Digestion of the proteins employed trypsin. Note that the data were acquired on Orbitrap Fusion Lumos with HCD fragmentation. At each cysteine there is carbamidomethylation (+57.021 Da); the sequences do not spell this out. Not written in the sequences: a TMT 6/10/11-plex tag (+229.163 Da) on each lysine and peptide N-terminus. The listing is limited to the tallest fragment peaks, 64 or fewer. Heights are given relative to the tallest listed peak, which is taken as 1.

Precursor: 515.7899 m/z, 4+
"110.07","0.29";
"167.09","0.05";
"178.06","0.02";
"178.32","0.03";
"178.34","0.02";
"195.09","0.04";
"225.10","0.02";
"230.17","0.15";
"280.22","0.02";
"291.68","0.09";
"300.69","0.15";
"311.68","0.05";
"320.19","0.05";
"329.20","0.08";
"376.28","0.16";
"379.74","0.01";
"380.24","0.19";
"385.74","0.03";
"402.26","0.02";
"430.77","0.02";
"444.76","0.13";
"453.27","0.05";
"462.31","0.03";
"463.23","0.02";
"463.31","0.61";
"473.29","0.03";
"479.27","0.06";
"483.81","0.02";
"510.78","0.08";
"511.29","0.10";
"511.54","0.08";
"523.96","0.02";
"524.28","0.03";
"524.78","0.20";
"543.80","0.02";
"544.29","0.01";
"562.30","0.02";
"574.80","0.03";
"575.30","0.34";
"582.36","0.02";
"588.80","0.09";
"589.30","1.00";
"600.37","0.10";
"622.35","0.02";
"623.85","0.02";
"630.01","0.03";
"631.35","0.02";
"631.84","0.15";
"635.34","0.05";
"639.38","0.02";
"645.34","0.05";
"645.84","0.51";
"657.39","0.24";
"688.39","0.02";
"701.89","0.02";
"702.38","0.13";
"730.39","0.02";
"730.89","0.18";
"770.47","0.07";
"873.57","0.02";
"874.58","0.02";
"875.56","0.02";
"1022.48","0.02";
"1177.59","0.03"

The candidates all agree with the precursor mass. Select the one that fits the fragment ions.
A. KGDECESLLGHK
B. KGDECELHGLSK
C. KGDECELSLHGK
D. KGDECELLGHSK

D

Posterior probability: 99%
Annotation:
* 376.28 = y1
* 463.31 = y2
* 600.37 = y3
* 300.69 = y3^2+
* 657.39 = y4
* 329.20 = y4^2+
* 770.47 = y5
* 385.74 = y5^2+
* 380.24 = b3^2+
* 444.76 = b4^2+
* 524.78 = b5^2+
* 1177.59 = b6
* 589.30 = b6^2+
* 645.84 = b7^2+
* 702.38 = b8^2+
* 730.89 = b9^2+
* 562.30 = b11^3+
* 582.36 = y3-H2O
* 291.68 = y3-H2O^2+
* 639.38 = y4-H2O
* 320.19 = y4-H2O^2+
* 511.29 = precursor-H2O^4+
* 511.54 = precursor-NH3^4+
* 167.09 = internal GH-CO
* 195.09 = internal GH
* 225.10 = internal HS
* 110.07 = immonium H
* 230.17 = intact tag